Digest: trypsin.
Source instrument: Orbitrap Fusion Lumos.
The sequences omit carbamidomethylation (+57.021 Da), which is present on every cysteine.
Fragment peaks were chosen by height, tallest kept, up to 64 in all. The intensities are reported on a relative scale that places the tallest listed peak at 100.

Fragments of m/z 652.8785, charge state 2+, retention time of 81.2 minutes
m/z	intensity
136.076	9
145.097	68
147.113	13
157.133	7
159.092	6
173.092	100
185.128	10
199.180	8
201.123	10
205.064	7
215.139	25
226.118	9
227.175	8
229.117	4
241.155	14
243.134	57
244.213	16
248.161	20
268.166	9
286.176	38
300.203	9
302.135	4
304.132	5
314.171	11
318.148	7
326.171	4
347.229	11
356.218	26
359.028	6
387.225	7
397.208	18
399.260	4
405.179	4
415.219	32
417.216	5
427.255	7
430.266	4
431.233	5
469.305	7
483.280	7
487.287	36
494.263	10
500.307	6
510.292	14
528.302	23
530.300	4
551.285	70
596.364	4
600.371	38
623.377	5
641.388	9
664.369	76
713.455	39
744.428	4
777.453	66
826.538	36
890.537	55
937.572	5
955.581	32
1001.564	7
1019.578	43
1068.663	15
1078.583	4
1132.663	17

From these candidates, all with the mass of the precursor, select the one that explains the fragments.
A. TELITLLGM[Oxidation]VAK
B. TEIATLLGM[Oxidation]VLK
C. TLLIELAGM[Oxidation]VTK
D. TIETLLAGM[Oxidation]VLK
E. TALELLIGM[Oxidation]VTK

TALELLIGM[Oxidation]VTK, listed as E. b and y ions matched in the spectrum: 1 for A, 3 for B, 6 for C, 2 for D and 16 for E.

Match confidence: 99%
Explained peaks:
- b2, 173.09
- y6, 664.37
- y5, 551.29
- a2, 145.10
- y7, 777.45
- int(LE), 243.13
- y8, 890.54
- y9, 1019.58
- y7-CH4SO, 713.46
- b3, 286.18
- y6-CH4SO, 600.37
- y5-CH4SO, 487.29
- y8-CH4SO, 826.54
- y9-CH4SO, 955.58
- b4, 415.22
- int(LEL), 356.22
- int(LE-CO), 215.14
- b5, 528.30
- y2, 248.16
- b4-H2O, 397.21
- y10, 1132.66
- y10-CH4SO, 1068.66
- y9 2+, 510.29
- y1, 147.11
- int(ALE), 314.17
- y3, 347.23
- int(VT), 201.12
- y4, 494.26
- int(AL), 185.13
- b6, 641.39
- b3-H2O, 268.17
- int(LL), 227.18
- int(LL-CO), 199.18
- int(AL-CO), 157.13
- a4, 387.23
- int(ALEL), 427.26
- int(LELL), 469.31
- int(GM[Oxidation]), 205.06
- y9-H2O, 1001.56
- int(IGM[Oxidation]), 318.15
- a5, 500.31
- b6-H2O, 623.38
- int(LIGM[Oxidation]), 431.23
- int(GM[Oxidation]V), 304.13
- int(IGM[Oxidation]V), 417.22
- y4-CH4SO, 430.27
- int(GM[Oxidation]VT), 405.18